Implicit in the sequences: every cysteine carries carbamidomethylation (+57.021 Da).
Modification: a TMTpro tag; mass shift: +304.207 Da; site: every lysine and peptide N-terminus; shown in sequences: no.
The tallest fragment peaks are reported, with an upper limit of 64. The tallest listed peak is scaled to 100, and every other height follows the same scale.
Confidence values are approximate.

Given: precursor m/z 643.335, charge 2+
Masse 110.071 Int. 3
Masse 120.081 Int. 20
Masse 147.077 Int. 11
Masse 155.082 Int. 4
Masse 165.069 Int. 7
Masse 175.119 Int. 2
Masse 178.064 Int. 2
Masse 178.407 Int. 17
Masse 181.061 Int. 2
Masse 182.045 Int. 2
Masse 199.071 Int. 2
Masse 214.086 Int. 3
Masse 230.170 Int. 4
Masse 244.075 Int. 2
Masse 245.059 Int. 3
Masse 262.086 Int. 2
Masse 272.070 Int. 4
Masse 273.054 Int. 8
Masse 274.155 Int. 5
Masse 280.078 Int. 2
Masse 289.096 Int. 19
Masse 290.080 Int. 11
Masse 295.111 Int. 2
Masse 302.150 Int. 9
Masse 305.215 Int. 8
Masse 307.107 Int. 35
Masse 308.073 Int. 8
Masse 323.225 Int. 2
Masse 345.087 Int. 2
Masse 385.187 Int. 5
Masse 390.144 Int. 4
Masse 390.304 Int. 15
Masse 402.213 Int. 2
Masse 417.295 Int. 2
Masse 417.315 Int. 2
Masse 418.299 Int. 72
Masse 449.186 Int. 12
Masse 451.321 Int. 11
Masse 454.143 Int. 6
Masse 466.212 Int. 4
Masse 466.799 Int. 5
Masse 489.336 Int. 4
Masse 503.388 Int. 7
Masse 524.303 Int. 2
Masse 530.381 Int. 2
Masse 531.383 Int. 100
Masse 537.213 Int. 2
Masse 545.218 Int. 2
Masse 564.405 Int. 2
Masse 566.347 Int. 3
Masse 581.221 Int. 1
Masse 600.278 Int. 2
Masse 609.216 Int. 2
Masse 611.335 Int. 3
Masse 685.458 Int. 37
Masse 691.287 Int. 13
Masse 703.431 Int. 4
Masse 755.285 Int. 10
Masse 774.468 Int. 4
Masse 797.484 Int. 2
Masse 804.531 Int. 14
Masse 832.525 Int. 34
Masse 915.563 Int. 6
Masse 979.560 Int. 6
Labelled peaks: imm. F at 120.081 | y(1) at 147.077 | int. PG at 155.082 | int. M(+15.99)C-CO at 280.078 | y(2)-H2O at 289.096 | y(2)-NH3 at 290.080 | int. FM(+15.99) at 295.111 | int. PGF at 302.150 | cleaved tag at 305.215 | y(2) at 307.107 | int. M(+15.99)C at 308.073 | y(3)-CH4SO at 390.144 | a(1) at 390.304 | b(1) at 418.299 | int. PGFM(+15.99) at 449.186 | y(3) at 454.143 | a(2) at 503.388 | b(2) at 531.383 | y(4)-CH4SO at 537.213 | int. PGFM(+15.99)C at 609.216 | precursor-CH4SO²⁺ at 611.335 | b(4) at 685.458 | y(6)-CH4SO at 691.287 | y(6) at 755.285 | a(5) at 804.531 | b(5) at 832.525 | b(6)-CH4SO at 915.563 | b(6) at 979.560
Sequence: IIPGFM(+15.99)CQ
Certainty: high
PTMs: oxidation on M6; Formula: C51[13C]7H93N11[15N]2O15S2; Bonds covered: 6 of 7; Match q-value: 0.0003

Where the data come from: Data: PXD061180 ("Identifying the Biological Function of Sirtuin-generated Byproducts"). The sample was taken from Homo sapiens. Conditions of this sample: strain: HCT116; material: cell lysate; extract: soluble fraction after 48-58 °C heat gradient; multiplexed treatments: water control, O-acetyl-ADP-ribose, ADP-ribose, nicotinamide, NAD, AMP (1 mM each). The protein sample was treated with trypsin for digestion. Run on Orbitrap Fusion Lumos, fragmented with HCD.